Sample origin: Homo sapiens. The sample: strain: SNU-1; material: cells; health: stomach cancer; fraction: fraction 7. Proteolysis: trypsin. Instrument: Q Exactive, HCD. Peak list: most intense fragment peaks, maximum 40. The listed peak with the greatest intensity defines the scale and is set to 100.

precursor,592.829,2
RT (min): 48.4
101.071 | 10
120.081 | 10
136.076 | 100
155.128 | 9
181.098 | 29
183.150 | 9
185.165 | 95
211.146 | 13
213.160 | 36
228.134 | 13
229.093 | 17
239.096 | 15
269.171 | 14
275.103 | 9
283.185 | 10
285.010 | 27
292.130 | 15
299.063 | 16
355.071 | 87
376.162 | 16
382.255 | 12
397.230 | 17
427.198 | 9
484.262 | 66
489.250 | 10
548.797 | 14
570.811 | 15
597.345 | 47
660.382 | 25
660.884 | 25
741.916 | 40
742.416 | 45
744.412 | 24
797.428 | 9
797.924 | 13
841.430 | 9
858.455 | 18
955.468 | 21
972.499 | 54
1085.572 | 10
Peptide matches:
#1 VLNNFISNQK[Label:13C(6)15N(2)] - high, 99%
Modified residues: a heavy SILAC label on K10; Calculated mass: 1183.6441 Da; Cleavages seen: 8 of 9; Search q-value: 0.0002; Protein's organism: Homo sapiens; Precursor neutral mass: 1183.643 Da
Peaks accounted for:
155.128	y1
283.185	y2
397.230	y3
484.262	y4
597.345	y5
744.412	y6
858.455	y7
972.499	y8
213.160	b2
841.430	y7-17
955.468	y8-17
185.165	a2
228.134	internal LN
229.093	internal NN
376.162	internal NNF
489.250	internal LNNF
101.071	immonium Q
120.081	immonium F